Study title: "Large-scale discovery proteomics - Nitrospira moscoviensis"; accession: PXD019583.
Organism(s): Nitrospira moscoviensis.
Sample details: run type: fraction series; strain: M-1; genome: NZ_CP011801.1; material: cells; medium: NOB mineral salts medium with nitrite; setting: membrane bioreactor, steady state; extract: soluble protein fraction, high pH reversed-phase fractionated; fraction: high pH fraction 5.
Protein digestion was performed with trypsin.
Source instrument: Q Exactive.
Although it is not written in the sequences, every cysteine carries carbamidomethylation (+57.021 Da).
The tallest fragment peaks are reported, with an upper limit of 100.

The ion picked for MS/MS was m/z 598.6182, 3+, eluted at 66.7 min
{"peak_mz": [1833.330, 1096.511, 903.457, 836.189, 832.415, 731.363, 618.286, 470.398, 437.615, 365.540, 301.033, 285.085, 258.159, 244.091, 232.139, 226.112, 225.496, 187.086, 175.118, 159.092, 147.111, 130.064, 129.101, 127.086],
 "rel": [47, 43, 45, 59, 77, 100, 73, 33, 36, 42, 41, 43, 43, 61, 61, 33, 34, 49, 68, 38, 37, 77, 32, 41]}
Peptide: VWDQFSQATLEQEGR (probable, 90%)
Modifications: none; Elemental formula: C78H116N22O27; Monoisotopic mass: 1792.8380 Da; Share of listed intensity explained: 47%; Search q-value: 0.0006; Protein: DHHA1 domain-containing protein (NITMOv2_4288, A0A0K2GI92); Location: 159-173; Taxon: Nitrospira moscoviensis; Order not fixed by the main ion series: V1-Q7, E11-E13
Fragment matches: 731.363: y6; 832.415: y7; 618.286: y5; 175.118: y1; 232.139: y2; 244.091: DQ internal; 903.457: y8; 258.159: a2; 159.092: imm(W)